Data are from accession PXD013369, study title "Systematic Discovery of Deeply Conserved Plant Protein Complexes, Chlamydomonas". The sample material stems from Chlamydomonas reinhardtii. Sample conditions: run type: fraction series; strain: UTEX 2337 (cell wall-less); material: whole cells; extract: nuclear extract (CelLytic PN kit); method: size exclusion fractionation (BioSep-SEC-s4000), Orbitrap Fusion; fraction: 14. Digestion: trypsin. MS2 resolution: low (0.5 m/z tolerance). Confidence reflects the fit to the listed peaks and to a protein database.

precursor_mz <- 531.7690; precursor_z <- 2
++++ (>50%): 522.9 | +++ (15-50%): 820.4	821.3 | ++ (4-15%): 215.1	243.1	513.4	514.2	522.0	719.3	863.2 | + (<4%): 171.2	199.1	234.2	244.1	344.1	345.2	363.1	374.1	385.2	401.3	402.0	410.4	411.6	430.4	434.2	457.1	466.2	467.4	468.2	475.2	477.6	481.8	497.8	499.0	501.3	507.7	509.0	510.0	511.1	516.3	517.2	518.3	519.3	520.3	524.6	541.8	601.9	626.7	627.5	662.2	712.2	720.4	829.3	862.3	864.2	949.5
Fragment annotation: 719.3 [y7], 820.4 [y8], 243.1 [b2], 344.1 [b3], 401.3 [b4], 829.3 [b8], 215.1 [a2], 522.9 [prec-H2O++], 720.4 [y7 13C], 821.3 [y8 13C]
Rank 1: LETGDLAESK [almost certain, 99%]
PTMs: none | Theoretical neutral mass: 1061.5241 Da | Precursor mass error: -0.6 ppm | Share of listed intensity explained: 67% | Source protein: Uncharacterized protein (CHLRE_17g734516v5, A8IW48) | Position in protein: 129-138 | Residues the ladder does not order: L1-E2, D5-E8, S9-K10